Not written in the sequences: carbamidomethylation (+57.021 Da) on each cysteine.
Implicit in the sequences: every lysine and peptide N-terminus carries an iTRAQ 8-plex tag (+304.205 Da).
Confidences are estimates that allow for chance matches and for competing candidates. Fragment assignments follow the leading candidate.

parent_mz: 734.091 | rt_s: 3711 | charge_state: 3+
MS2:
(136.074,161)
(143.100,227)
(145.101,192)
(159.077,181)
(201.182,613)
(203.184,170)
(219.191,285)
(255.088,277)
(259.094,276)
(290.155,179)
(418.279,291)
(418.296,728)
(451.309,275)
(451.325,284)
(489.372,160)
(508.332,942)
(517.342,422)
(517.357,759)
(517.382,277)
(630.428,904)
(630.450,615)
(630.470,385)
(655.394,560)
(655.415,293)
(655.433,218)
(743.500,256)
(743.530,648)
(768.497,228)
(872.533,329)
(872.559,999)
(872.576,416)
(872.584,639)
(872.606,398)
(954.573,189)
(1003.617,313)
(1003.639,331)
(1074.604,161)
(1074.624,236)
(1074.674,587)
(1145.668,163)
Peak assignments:
  451.325 y1
  508.332 y2
  655.415 y3
  768.497 y4
  954.573 y6
  418.296 b1
  517.357 b2
  630.450 b3
  743.530 b4
  872.576 b5
  1003.617 b6
  1074.674 b7
  1145.668 b8
  489.372 a2
  159.077 int. TG
Sequences that fit:
- LVLLEMAATGELFGK - 0.99
PTMs: only the fixed ones; Monoisotopic mass: 2199.2798 Da; Intensity explained: 42%; Cleavages seen: 13 of 14; Measured neutral mass: 2199.251 Da

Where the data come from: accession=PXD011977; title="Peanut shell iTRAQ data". The biological material was derived from Arachis hypogaea. Sample details: run type: fraction series; material: shell; extract: high-pH reversed-phase peptide fraction; itraq channels: mixed treatment conditions. Digested with trypsin. Spectra were acquired on TripleTOF 5600.